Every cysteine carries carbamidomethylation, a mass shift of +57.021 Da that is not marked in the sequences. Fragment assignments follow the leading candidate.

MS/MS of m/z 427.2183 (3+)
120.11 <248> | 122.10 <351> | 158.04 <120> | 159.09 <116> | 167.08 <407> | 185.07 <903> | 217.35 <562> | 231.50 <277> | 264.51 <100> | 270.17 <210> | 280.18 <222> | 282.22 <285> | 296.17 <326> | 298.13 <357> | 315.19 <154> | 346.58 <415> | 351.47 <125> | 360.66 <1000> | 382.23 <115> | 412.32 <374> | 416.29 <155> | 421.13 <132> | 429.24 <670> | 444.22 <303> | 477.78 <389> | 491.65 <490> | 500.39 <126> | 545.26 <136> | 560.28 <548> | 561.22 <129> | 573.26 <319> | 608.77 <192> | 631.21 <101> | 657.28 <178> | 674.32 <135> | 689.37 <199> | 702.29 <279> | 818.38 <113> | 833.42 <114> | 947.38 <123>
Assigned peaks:
| m/z | ion |
|---|---|
| 185.07 | y(1) |
| 298.13 | y(2) |
| 429.24 | y(3) |
| 560.28 | y(4) |
| 689.37 | y(5) |
| 818.38 | y(6) |
| 947.38 | y(7) |
| 296.17 | b(4)++ |
| 360.66 | b(5)++ |
| 491.65 | b(7)++ |
| 280.18 | y(2)-H2O |
| 315.19 | b(2)-H2O |
| 444.22 | b(3)-H2O |
| 573.26 | b(4)-H2O |
| 702.29 | b(5)-H2O |
| 833.42 | b(6)-H2O |
| 167.08 | y(1)-H2O or b(2)++ |
| 561.22 | y(4) isotope |
Assignment: R[Label:13C(6)15N(4)]R[Label:13C(6)15N(4)]EEEMMIR[Label:13C(6)15N(4)] (confidence 0.99)
Modifications: a heavy SILAC label on R1, a heavy SILAC label on R2 and a heavy SILAC label on R9; Formula: C31[13C]18H88N6[15N]12O16S2; Monoisotopic mass: 1278.6315 Da; Precursor mass error: +1.2 ppm; Explained intensity: 58%; Bond coverage: 7 of 8; Order taken from the database: none

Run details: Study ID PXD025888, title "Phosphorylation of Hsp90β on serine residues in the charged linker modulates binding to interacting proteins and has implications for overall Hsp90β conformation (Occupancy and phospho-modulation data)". The sample was obtained from Homo sapiens. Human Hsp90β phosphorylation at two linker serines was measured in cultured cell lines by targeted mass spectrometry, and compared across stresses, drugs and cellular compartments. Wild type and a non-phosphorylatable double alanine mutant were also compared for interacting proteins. The mass spectrometer used for acquisition was Orbitrap Fusion. Fragment m/z values are accurate only to about 0.5.